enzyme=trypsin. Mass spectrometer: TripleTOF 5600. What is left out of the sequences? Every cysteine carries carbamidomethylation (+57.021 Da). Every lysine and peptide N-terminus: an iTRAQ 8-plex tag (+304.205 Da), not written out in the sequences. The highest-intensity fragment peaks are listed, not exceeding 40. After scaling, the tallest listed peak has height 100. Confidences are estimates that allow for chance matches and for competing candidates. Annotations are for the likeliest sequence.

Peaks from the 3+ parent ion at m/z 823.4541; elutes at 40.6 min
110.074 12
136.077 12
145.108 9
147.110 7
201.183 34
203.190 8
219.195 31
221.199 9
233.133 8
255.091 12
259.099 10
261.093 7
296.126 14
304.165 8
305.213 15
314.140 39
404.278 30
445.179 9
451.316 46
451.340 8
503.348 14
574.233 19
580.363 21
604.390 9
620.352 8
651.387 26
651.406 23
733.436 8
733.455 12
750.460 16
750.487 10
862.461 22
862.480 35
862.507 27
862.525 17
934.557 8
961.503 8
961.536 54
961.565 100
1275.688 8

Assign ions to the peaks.
305.213: whole tag
404.278: b1
451.316: y1
503.348: b2
580.363: y2
604.390: b3
651.406: y3
733.436: b4
750.460: y4
862.480: b5
961.536: b6

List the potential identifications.
VVTEEVPTDMEALVAEK
Est. probability: 99%

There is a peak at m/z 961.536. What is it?
The peak at m/z 961.536 comes from b6, that is, the first 6 residues (VVTEEV), charge 1+.

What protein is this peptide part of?
Elongation factor G, mitochondrial (Ahy_A06g030071, A0A445CV40), residues 259 to 275.